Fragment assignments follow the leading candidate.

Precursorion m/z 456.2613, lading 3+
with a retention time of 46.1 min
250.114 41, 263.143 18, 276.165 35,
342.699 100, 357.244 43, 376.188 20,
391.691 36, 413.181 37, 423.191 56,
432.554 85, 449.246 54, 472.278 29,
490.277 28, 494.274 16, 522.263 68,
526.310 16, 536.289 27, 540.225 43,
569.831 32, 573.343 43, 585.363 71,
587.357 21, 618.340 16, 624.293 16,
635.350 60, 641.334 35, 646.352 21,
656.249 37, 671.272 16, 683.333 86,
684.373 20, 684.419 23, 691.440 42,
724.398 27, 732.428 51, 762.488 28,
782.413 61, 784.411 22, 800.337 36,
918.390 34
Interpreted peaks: y(3) (357.244), y(4) (472.278), y(5) (585.363), y(6) (732.428), y(10)^2 (569.831), b(4) (423.191), b(5) (522.263), b(6) (635.350), b(7) (782.413)
Leading candidate: VEHGVLFIDIPK
Reliability: high
Other candidates: none in contention
Elemental formula: C65H103N15O17; Calculated monoisotopic mass: 1365.7656 Da; Intensity explained: 30%; Bond coverage: 7 of 11; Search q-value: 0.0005; Order taken from the database: V1-E2, H3-G4, I10-K12

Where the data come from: The sample is from Phocaeicola dorei CL02T00C15. Recorded for this sample: strain: CL02T00C15; medium: SAB+ broth. Protease: trypsin. Which instrument? timsTOF Pro.